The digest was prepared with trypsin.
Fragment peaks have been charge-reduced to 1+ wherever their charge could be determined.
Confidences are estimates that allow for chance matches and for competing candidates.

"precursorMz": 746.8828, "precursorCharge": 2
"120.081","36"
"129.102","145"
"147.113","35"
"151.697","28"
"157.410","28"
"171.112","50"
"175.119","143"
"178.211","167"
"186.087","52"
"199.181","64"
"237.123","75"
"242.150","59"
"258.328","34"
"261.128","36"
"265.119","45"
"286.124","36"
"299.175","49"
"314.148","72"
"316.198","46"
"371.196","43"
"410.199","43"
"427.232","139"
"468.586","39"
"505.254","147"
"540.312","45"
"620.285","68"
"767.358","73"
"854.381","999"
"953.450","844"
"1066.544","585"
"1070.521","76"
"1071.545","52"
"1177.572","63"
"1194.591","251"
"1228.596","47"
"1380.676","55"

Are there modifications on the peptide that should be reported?
Yes, this peptide has carbamidomethylation on C10.

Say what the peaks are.
y1 +R	175.119
y4 +C[+57.0215]VA	505.254
y5 +D	620.285
y6 +F	767.358
y7 +S	854.381
y8 +V	953.450
y9 +L	1066.544
y10 +Q	1194.591
b2 +IG	171.112
b3 +Q	299.175
b4 +Q	427.232
b5 +L	540.312
y10-NH3	1177.572
b4-NH3	410.199
int GQ	186.087
int QL	242.150
int GQQ	314.148
imm. F	120.081

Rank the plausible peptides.
IGQQLVSFDC[+57.0215]VAR (confident)

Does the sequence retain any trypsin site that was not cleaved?
Missed sites: 0.